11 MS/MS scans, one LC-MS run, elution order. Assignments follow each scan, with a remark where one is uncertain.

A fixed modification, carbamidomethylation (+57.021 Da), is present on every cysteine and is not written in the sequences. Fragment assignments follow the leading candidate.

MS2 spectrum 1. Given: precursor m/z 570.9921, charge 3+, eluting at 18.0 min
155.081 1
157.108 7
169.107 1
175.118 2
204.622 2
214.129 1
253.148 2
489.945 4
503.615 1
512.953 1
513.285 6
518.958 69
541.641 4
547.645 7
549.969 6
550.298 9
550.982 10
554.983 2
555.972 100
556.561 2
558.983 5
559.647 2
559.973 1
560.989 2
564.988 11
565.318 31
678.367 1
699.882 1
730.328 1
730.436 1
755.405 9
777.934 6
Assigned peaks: none
Sequences that fit: not identified

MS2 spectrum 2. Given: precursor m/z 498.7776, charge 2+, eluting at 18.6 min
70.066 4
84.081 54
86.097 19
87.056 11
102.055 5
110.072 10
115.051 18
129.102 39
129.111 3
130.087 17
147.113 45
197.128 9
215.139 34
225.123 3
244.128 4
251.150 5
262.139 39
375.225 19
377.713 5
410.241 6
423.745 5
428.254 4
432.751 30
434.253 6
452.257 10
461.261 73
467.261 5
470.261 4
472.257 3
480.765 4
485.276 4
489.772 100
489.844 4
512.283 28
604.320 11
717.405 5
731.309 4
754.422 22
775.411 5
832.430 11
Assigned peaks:
m/z 147.113: y1
m/z 262.139: y2
m/z 375.225: y3
m/z 512.283: y4
m/z 754.422: y5
m/z 377.713: y5++
m/z 434.253: y6++
m/z 485.276: b3
m/z 129.102: y1-H2O
m/z 130.087: y1-NH3
m/z 244.128: y2-H2O
m/z 225.123: b2-H2O
m/z 467.261: b3-H2O
m/z 604.320: b4-H2O
m/z 717.405: b5-H2O
m/z 832.430: b6-H2O
m/z 102.055: a1
m/z 215.139: a2
m/z 489.772: parent-H2O++
m/z 251.150: internal HL
m/z 84.081: imm. K-NH3
m/z 86.097: imm. L/I
m/z 110.072: imm. H
Sequences that fit:
* ELK(gg)HLDK (confident, 99%)
Error: +0.7 ppm
Explained intensity: 71%
Bond coverage: 6 of 6
Residues the ladder does not order: none

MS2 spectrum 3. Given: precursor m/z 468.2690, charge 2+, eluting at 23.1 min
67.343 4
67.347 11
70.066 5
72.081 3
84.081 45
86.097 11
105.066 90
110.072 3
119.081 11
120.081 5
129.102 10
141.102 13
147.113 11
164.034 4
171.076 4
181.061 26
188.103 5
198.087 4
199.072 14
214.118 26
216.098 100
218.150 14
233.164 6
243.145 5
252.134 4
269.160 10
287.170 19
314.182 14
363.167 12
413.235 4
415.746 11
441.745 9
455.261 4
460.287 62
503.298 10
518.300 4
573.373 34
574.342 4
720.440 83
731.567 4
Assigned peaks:
m/z 147.113: y1
m/z 218.150: y2
m/z 460.287: y3
m/z 573.373: y4
m/z 363.167: b3
m/z 129.102: y1-H2O
m/z 84.081: imm. K-NH3
m/z 86.097: imm. L/I
Sequences that fit:
* M(ox)KSLK(gg)AK (doubtful, 30%)
* another sequence or form (leaning, 70%)

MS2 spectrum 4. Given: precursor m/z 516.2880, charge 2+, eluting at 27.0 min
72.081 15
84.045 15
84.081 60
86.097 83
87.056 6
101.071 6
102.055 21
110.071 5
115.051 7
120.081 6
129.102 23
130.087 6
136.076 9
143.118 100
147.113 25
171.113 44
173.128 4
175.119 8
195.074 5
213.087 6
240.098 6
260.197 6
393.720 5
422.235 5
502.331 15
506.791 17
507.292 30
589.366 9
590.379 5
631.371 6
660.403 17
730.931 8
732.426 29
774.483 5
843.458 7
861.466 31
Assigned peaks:
m/z 147.113: y1
m/z 260.197: y2
m/z 502.331: y3
m/z 631.371: y4
m/z 732.426: y5
m/z 861.466: y6
m/z 171.113: b2
m/z 129.102: y1-H2O
m/z 130.087: y1-NH3
m/z 843.458: y6-H2O
m/z 422.235: y6-H2O++
m/z 143.118: a2
m/z 507.292: parent-H2O++
m/z 84.045: imm. E-H2O
m/z 84.081: imm. K-NH3
m/z 86.097: imm. L/I
m/z 102.055: imm. E
Sequences that fit:
* GLETEK(gg)IK (fairly confident, 95%)
Error: -4.3 ppm
Explained intensity: 77%
Bond coverage: 6 of 7
Organism: Mus musculus
Residues the ladder does not order: G1-L2

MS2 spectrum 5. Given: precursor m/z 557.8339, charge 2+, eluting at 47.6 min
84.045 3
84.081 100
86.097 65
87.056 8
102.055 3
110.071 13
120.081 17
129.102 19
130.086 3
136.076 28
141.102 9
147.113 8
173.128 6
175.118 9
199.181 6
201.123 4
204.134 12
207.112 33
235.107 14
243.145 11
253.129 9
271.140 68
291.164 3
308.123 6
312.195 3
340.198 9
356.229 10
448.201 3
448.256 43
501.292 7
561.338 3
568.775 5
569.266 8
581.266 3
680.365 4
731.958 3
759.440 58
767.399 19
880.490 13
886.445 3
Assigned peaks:
m/z 147.113: y1
m/z 204.134: y2
m/z 448.256: y4
m/z 561.338: y5
m/z 759.440: y7
m/z 501.292: y8++
m/z 356.229: b2
m/z 129.102: y1-H2O
m/z 130.086: y1-NH3
m/z 84.081: imm. K-NH3
m/z 86.097: imm. L/I
m/z 120.081: imm. F
Sequences that fit:
* IK(gg)PTLPFGK (fairly confident, 90%)
Error: -1.2 ppm
Explained intensity: 53%
Bond coverage: 6 of 8
Organism: Mus musculus
Residues the ladder does not order: P3-T4, P6-F7

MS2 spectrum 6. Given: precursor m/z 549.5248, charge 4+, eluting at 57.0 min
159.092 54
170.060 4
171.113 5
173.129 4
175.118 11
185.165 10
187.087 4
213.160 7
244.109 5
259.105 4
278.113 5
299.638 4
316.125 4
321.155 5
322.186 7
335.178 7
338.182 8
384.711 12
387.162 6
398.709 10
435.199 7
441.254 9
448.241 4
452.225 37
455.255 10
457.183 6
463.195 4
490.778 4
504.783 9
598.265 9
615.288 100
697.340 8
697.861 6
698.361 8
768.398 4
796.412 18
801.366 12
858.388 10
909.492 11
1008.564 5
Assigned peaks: none
Sequences that fit: no confident match

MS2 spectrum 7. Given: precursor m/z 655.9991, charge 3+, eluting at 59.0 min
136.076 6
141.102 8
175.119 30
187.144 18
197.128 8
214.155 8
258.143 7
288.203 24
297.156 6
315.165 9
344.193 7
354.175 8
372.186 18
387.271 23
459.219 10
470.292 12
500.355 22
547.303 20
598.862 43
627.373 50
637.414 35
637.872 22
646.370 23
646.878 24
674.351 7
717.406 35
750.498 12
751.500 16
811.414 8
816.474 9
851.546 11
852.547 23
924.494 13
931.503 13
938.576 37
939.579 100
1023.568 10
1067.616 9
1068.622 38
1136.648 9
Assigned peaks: none
Sequences that fit: none found

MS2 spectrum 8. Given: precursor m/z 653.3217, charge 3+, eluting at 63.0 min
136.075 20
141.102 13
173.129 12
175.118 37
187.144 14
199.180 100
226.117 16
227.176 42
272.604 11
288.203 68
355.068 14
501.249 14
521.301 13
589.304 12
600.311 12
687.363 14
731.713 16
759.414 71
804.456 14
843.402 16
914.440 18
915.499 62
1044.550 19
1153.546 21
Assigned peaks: none
Sequences that fit: unassigned

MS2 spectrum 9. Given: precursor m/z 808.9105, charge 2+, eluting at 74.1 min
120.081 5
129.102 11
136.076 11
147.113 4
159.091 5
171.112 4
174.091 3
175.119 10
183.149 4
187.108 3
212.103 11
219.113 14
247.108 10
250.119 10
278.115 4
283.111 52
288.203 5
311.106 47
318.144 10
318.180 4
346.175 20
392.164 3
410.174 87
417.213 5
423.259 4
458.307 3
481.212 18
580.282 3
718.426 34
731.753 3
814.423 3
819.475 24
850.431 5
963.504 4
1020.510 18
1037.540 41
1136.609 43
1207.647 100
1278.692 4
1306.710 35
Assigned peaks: none
Sequences that fit: no confident match

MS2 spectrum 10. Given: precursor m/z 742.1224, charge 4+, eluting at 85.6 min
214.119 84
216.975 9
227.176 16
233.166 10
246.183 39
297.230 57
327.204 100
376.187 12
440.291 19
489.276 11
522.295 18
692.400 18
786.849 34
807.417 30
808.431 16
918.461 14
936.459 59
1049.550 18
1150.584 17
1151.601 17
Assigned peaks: none
Sequences that fit: unidentified

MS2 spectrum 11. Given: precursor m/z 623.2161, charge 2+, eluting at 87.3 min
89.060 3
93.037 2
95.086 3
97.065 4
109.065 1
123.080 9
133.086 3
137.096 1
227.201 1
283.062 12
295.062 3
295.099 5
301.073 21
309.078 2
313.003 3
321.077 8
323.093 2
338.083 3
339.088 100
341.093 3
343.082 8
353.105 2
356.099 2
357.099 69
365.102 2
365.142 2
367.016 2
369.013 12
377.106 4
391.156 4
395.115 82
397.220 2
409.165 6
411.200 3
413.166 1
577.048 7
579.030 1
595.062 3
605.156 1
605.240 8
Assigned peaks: none
Sequences that fit: no peptide assigned

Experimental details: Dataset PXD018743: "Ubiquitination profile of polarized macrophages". Taxon: Mus musculus. The study profiles protein ubiquitination in mouse macrophages polarized by different stimuli. Macrophages treated with PBS (control), LPS (pro-inflammatory) or IL-4 (alternative stimulation) were subjected to ubiquitin-remnant (K-ε-GG) peptide enrichment and label-free LC-MS/MS, one run per condition. Recorded for this sample: material: macrophages; treatment: vehicle (PBS); extract: K-ε-GG ubiquitin remnant peptide enrichment. The proteins had been digested by trypsin. Note that the data were acquired on Q Exactive with HCD fragmentation.